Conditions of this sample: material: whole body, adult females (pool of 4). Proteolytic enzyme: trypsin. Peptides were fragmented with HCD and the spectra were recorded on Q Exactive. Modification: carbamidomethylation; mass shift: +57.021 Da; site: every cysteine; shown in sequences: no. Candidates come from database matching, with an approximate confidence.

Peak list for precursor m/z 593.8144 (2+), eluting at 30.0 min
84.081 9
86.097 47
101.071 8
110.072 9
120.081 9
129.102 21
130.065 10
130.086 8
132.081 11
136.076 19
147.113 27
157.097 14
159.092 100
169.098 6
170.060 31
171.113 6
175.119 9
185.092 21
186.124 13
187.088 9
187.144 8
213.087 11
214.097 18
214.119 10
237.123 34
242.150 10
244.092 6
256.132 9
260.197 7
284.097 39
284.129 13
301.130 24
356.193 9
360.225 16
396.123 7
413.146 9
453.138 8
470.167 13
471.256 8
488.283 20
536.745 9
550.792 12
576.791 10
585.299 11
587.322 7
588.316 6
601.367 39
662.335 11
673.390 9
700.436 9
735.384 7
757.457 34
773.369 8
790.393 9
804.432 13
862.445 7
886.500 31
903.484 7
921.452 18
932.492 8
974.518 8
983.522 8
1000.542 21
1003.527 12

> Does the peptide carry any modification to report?
No, none.

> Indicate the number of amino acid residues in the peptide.
Number of residues: 10.

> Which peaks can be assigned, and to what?
147.113 = y1 +K; 360.225 = y3 +NV; 488.283 = y4 +Q; 601.367 = y5 +I; 700.436 = y6 +V; 757.457 = y7 +G; 886.500 = y8 +E; 1000.542 = y9 +N; 301.130 = b2 +WN; 129.102 = y1-H2O; 130.086 = y1-NH3; 471.256 = y4-NH3; 983.522 = y9-NH3; 413.146 = b3-NH3; 470.167 = b4-NH3; 585.299 = precursor-NH3++; 157.097 = GV internal; 186.124 = NV-CO internal; 214.119 = NV internal; 242.150 = IQ internal; 244.092 = NE internal; 356.193 = IQN internal; 84.081 = immonium K-NH3; 86.097 = immonium L/I; 101.071 = immonium Q; 159.092 = immonium W

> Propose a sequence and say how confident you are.
WNEGVIQNVK - 0.99